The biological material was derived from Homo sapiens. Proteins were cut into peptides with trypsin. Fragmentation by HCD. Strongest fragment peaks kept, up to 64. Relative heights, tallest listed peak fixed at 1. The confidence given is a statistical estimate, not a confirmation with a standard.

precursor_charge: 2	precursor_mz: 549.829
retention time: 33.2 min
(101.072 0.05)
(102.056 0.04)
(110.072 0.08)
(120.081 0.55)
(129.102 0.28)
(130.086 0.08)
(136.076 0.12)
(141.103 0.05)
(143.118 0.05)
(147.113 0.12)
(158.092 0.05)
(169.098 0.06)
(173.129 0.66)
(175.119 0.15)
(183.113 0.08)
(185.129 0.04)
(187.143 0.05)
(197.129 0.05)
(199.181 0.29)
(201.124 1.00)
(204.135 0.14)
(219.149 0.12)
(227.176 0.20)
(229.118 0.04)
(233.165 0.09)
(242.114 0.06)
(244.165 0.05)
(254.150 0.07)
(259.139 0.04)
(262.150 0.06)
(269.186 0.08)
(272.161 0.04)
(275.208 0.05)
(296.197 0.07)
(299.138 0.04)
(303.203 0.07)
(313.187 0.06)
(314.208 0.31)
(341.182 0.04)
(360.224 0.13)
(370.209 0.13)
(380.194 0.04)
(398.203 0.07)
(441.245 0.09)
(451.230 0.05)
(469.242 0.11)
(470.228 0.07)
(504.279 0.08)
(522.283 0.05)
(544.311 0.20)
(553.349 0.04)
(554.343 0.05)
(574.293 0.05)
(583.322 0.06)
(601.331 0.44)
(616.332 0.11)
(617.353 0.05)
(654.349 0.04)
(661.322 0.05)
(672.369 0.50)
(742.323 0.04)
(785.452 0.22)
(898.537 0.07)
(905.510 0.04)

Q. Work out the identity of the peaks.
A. [(147.113, "y1 +K"), (204.135, "y2 +G"), (303.203, "y3 +V"), (360.224, "y4 +G"), (544.311, "y6 +PS"), (601.331, "y7 +G"), (672.369, "y8 +A"), (785.452, "y9 +L"), (898.537, "y10 +L"), (201.124, "b2 +SL"), (314.208, "b3 +L"), (129.102, "y1-H2O"), (130.086, "y1-NH3"), (583.322, "y7-H2O"), (183.113, "b2-H2O"), (296.197, "b3-H2O"), (173.129, "a2"), (185.129, "int(LA)"), (199.181, "int(LL-CO)"), (227.176, "int(LL)"), (242.114, "int(GPS)"), (341.182, "int(PSGV)"), (398.203, "int(PSGVG)")]

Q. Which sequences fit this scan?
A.
#1 SLLLAGPSGVGK (prob. 99%)

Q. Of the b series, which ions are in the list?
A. b2 and b3.

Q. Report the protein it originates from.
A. Dynein regulatory complex protein 11 (IQCA1, Q86XH1), residues 570 to 581.